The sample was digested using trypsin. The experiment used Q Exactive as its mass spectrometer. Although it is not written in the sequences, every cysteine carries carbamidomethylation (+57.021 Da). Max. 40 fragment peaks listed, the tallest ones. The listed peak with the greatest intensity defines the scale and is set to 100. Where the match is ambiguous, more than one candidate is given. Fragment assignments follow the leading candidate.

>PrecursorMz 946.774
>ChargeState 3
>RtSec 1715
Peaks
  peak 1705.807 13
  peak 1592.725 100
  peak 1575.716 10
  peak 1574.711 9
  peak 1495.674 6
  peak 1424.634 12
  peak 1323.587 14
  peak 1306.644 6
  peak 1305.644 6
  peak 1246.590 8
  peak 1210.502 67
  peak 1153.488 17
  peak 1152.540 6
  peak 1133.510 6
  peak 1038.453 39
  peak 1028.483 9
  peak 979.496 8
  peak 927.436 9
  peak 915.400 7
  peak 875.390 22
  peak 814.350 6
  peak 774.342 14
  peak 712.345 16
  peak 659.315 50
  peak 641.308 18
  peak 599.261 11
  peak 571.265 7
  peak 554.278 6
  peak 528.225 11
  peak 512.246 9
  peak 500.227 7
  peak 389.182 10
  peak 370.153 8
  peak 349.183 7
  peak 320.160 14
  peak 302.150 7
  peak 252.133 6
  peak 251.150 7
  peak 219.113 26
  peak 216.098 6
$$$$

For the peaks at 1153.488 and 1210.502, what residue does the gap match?
The two peaks differ by 57.014; this matches glycine (G), residue mass 57.021.

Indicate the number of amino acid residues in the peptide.
26 amino acid residues.

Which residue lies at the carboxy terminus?
Arginine, symbol R.

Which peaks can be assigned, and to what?
349.183 [y_3 +SSR], 512.246 [y_4 +Y], 659.315 [y_5 +F], 774.342 [y_6 +D], 875.390 [y_7 +T], 1038.453 [y_8 +Y], 1153.488 [y_9 +D], 1210.502 [y_10 +G], 1323.587 [y_11 +I], 1424.634 [y_12 +T], 1495.674 [y_13 +A], 1592.725 [y_14 +P], 1705.807 [y_15 +L], 1152.540 [y_21++], 219.113 [b_2 +AF], 320.160 [b_3 +T], 1133.510 [b_11], 1246.590 [b_12 +L], 641.308 [y_5-H2O], 1574.711 [y_14-H2O], 302.150 [b_3-H2O], 389.182 [b_4-H2O], 216.098 [int(SQ)], 251.150 [int(HL)], 370.153 [int(TMH)], 1575.716 [y_14-H2O 13C]

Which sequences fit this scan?
AFTSQASATMHLPATIGDYTDFYSSR
Certainty: 0.99